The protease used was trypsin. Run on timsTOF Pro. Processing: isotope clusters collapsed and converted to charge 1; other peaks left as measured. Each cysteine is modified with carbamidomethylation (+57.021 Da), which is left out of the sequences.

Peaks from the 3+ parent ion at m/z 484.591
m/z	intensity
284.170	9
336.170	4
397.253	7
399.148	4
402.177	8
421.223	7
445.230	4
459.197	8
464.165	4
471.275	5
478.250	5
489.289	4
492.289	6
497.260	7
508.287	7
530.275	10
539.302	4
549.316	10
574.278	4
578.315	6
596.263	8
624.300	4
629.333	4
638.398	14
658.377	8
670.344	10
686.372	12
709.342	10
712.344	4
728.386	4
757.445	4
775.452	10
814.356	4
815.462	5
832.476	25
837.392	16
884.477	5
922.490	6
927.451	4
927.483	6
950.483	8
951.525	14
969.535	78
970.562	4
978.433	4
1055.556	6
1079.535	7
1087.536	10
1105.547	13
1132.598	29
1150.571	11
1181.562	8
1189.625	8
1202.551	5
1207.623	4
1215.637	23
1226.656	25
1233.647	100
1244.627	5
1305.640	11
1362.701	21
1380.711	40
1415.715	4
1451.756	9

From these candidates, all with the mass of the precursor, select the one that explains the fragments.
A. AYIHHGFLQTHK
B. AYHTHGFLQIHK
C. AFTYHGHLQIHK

The answer is C, AFTYHGHLQIHK.

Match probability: 99%
Labelled peaks:
y10: 1233.647
y8: 969.535
y11: 1380.711
y9: 1132.598
y7: 832.476
y10-H2O: 1215.637
y11-H2O: 1362.701
y5: 638.398
b10-H2O: 1150.571
b11: 1305.640
y6: 775.452
y2: 284.170
prec: 1451.756
int(TYH): 402.177
int(TYHG): 459.197
y3: 397.253
y4-NH3: 508.287
int(HLQI): 492.289
y7-NH3: 815.462
int(HGHL): 445.230
b7: 814.356
b8: 927.451